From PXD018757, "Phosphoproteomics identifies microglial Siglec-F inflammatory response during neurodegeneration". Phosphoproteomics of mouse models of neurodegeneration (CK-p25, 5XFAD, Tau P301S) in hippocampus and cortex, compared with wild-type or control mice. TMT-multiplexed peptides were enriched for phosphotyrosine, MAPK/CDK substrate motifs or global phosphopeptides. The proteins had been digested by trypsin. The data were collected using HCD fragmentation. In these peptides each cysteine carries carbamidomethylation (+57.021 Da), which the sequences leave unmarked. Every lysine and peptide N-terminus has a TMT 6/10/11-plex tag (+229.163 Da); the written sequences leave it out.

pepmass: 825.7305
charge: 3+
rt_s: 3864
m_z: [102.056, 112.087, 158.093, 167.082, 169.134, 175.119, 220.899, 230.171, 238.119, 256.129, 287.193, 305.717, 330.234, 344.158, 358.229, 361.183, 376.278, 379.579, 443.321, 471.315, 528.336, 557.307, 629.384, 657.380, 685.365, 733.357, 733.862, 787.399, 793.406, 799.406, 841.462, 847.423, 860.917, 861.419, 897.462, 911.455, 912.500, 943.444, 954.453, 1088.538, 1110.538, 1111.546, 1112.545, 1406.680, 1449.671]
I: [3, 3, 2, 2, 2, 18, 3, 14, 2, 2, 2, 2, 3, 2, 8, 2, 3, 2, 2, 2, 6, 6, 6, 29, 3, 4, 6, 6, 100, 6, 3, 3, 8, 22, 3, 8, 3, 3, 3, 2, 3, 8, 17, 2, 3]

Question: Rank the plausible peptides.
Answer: GALGEPSAPS[Phospho]AREEEQPVGER (99%)

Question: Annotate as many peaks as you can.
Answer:
Imm-E 102.056
Imm-R-NH3 112.087
y1-NH3 158.093
y1 175.119
whole tag 230.171
int. PSA-H2O 238.119
int. PSA 256.129
b1 287.193
a2 330.234
y3-NH3 344.158
b2 358.229
y3 361.183
a3 443.321
b3 471.315
b4 528.336
y5 557.307
a5 629.384
b5 657.380
y6 685.365
y13-H3PO4++ 733.357
y13-H3PO4++ isotope 733.862
b7 841.462
y16-H3PO4++ 860.917
b8 912.500
y8 943.444

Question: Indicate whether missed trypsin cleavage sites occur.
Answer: 1, after R12.